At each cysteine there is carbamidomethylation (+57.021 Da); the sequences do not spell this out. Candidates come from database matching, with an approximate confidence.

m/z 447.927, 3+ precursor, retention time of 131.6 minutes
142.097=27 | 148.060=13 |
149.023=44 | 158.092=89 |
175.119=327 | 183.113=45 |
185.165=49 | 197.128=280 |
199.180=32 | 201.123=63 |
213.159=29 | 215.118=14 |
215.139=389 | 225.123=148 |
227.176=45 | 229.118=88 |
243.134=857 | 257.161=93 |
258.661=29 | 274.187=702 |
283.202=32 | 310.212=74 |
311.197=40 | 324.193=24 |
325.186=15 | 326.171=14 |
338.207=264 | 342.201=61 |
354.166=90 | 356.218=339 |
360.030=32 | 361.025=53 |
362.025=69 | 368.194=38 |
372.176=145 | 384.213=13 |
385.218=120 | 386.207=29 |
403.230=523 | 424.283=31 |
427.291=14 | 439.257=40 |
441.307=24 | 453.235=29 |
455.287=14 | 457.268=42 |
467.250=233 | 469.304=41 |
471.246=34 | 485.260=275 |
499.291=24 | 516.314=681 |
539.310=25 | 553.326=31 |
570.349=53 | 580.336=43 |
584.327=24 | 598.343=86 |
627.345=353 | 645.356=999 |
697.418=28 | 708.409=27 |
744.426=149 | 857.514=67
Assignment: ELLELVELEVR
Estimated probability: 0.99
Modified residues: none
Formula: C60H104N14O20
Bond coverage: 9 of 10
Protein: Elongation factor Tu (tuf, Q6MJ00)
Organism: Bdellovibrio bacteriovorus
Order not fixed by the main ion series: E1-L2
Fragment ions: 645.356 y(5) | 243.134 b(2) | 274.187 y(2) | 516.314 y(4) | 403.230 y(3) | 215.139 a(2) | 627.345 y(5)-H2O | 356.218 b(3) | 175.119 y(1) | 485.260 b(4) | 338.207 b(3)-H2O | 467.250 b(4)-H2O | 744.426 y(6) | 225.123 b(2)-H2O | 372.176 ELE internal | 385.218 y(3)-H2O | 257.161 y(2)-NH3 | 354.166 ELE-H2O internal | 158.092 y(1)-NH3 | 229.118 VE internal | 598.343 b(5) | 857.514 y(7) | 201.123 VE-CO internal | 342.201 ELV internal | 570.349 a(5) | 185.165 LV-CO internal | 227.176 LL internal | 580.336 b(5)-H2O | 457.268 a(4) | 469.304 LLEL internal | 471.246 ELVE internal | 199.180 LL-CO internal | 213.159 LV internal | 258.661 y(4)²⁺ | 386.207 y(3)-NH3 | 697.418 b(6) | 499.291 y(4)-NH3 | 324.193 ELV-H2O internal | 455.287 LELV internal

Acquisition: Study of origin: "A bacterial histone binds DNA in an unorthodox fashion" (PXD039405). Sample conditions: organism: Bdellovibrio bacteriovorus; material: cells; extract: whole cell extract; method: Q Exactive, HCD, 120 min gradient. Protein cleavage by trypsin. The technique used to fragment the peptides was HCD.